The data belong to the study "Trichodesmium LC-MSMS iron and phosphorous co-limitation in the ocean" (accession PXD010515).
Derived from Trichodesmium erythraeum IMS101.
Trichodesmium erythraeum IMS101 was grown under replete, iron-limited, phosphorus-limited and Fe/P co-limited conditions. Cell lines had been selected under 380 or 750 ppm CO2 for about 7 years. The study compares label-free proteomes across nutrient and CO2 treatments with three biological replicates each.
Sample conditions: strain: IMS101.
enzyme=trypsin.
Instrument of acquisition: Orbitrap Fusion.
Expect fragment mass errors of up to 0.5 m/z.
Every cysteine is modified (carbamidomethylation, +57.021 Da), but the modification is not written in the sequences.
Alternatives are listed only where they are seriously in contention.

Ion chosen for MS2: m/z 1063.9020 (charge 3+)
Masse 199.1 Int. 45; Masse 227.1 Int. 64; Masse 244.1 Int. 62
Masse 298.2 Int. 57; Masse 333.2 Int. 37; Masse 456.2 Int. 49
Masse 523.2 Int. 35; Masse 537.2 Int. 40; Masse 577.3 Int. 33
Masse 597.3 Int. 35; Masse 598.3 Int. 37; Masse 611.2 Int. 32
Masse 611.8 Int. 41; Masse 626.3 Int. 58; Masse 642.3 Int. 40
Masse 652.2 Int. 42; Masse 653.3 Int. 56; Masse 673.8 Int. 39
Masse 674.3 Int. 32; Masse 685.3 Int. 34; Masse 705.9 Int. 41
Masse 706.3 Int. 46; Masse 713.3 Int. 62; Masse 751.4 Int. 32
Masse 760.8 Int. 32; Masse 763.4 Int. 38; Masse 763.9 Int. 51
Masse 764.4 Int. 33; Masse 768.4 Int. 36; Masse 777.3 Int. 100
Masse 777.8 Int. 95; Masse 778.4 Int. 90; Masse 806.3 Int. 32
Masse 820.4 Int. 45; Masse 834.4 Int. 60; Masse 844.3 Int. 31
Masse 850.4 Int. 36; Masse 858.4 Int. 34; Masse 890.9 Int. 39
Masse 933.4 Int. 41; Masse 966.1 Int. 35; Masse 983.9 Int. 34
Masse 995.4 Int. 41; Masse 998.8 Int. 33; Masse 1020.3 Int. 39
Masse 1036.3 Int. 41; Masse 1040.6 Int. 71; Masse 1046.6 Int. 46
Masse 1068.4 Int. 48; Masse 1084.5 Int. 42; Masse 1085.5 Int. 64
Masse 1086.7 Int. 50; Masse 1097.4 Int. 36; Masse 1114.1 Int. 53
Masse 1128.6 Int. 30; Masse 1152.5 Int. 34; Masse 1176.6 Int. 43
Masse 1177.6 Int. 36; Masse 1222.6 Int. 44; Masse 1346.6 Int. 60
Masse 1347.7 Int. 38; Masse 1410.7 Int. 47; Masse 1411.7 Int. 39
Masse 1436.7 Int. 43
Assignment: ILAFAHGFNIHFGQIIPPENVDVVM[+15.9949]VAPK (very likely)
Modifications: oxidation on M25; Formula: C150H229N37O38S; Precursor mass error: -0.1 ppm; Explained intensity: 25%; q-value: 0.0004; Observed mass: 3188.684 Da
Labelled peaks: {"244.1": "y2", "1410.7": "y13", "227.1": "b2", "298.2": "b3", "653.3": "b6", "1084.5": "b10", "713.3": "b13++", "777.3": "b14++", "834.4": "b15++", "890.9": "b16++", "642.3": "y6-H2O", "199.1": "a2", "1411.7": "y13 isotope"}